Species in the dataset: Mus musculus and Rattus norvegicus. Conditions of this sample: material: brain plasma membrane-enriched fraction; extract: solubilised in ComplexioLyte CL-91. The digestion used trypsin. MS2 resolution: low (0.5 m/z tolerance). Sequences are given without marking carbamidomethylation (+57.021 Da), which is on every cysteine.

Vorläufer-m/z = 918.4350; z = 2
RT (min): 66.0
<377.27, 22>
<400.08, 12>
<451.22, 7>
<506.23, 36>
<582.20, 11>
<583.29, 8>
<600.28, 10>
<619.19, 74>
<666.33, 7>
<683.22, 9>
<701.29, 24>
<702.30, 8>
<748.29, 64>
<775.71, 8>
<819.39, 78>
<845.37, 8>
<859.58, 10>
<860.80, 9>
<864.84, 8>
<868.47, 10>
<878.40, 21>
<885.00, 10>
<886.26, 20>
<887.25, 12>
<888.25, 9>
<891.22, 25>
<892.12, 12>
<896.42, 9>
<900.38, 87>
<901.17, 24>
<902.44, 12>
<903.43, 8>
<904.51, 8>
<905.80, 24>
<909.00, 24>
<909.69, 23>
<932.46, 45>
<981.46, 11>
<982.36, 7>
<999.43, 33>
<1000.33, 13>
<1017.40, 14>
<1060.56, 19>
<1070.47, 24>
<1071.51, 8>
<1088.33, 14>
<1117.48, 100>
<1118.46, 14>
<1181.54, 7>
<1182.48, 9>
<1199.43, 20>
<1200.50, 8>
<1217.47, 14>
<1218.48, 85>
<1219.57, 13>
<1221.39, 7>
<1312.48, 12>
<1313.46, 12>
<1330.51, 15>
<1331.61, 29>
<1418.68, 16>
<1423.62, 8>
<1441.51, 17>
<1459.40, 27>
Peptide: ESNSSLTGQLAELESDR [99%]
Error: +0.5 ppm | Matched intensity: 67% | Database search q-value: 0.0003
Marked peaks: 377.27 y3, 400.08 b4-H2O, 506.23 y4, 600.28 b6-H2O, 619.19 y5, 666.33 y12^2, 701.29 b7-H2O, 748.29 y6, 819.39 y7, 886.26 b9-H2O, 887.25 b9-H2O isotope, 904.51 b9, 909.69 precursor-H2O^2, 932.46 y8, 999.43 b10-H2O, 1000.33 b10-H2O isotope, 1017.40 b10, 1060.56 y9, 1070.47 b11-H2O, 1071.51 b11-H2O isotope, 1088.33 b11, 1117.48 y10, 1118.46 y10 isotope, 1199.43 b12-H2O, 1217.47 b12, 1218.48 y11, 1219.57 y11 isotope, 1312.48 b13-H2O, 1313.46 b13-H2O isotope, 1330.51 b13, 1331.61 y12, 1418.68 y13, 1441.51 b14-H2O